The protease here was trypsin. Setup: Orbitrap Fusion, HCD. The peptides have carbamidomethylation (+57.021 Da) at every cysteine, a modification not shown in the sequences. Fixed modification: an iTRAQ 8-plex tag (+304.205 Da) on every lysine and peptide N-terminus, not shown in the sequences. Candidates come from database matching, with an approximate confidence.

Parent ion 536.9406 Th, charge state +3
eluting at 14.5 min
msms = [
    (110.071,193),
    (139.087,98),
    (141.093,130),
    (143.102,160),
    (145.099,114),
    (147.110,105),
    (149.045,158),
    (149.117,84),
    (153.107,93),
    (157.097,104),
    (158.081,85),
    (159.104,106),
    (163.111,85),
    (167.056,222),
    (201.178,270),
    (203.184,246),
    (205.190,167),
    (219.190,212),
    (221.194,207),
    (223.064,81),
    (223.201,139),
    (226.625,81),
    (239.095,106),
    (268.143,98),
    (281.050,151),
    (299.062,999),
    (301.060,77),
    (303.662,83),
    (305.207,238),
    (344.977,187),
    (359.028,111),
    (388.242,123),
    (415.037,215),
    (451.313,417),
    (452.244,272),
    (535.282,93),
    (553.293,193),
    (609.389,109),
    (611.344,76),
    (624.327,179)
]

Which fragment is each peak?
- y1 +K, 451.31
- y3 +AS, 609.39
- b1 +M(+15.99), 452.24
- b2 +T, 553.29
- b3 +A, 624.33
- b2-H2O, 535.28

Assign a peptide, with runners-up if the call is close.
1) M(+15.99)TAM(+15.99)DNASK (prob. 0.99)